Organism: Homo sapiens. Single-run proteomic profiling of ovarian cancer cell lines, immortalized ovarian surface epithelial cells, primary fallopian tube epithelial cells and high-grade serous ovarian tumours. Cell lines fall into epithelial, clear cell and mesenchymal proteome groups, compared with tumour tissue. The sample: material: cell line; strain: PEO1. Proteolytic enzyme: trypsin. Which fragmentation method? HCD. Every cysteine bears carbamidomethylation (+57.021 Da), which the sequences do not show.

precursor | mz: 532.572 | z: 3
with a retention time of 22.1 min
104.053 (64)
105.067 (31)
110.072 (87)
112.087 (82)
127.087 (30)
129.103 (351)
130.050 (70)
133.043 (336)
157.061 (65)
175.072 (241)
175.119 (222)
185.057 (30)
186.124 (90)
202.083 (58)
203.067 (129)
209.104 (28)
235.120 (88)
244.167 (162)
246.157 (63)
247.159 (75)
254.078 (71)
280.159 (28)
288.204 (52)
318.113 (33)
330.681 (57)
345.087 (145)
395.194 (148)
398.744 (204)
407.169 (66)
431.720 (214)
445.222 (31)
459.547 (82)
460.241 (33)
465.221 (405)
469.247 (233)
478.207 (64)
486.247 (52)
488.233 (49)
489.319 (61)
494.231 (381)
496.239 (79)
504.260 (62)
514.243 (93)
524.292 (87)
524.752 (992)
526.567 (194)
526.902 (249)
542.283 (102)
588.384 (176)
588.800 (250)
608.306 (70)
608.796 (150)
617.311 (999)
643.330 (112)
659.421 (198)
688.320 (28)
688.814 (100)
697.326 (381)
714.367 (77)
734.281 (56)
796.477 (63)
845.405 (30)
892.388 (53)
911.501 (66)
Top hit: DSCGKGEMATGNGRR
Confidence: 0.99
Other possibilities: none found
Calculated monoisotopic mass: 1594.6940 Da
Share of listed intensity explained: 67%
Bond coverage: 10 of 14
Protein: Prefoldin subunit 3 (VBP1, P61758)
Residues the ladder does not order: M8-A9, G11-R14
Fragment annotation:
- imm. M, 104.053
- imm. R-NH3, 112.087
- imm. C(cam), 133.043
- a2, 175.072
- y1, 175.119
- b2-H2O, 185.057
- internal-GK, 186.124
- b2, 203.067
- y5++, 280.159
- internal-GEM, 318.113
- y6++, 330.681
- b3-H2O, 345.087
- y8++, 431.720
- y13+++, 465.221
- y14+++, 494.231
- y9++, 496.239
- y10++, 524.752
- parent-H2O+++, 526.567
- parent-NH3+++, 526.902
- y5-NH3, 542.283
- y11++, 588.800
- y12-H2O++, 608.306
- y12-NH3++, 608.796
- y12++, 617.311
- y6-NH3, 643.330
- y13-H2O++, 688.320
- y13-NH3++, 688.814
- y13++, 697.326
- y7-NH3, 714.367
- b7, 734.281
- y8-NH3, 845.405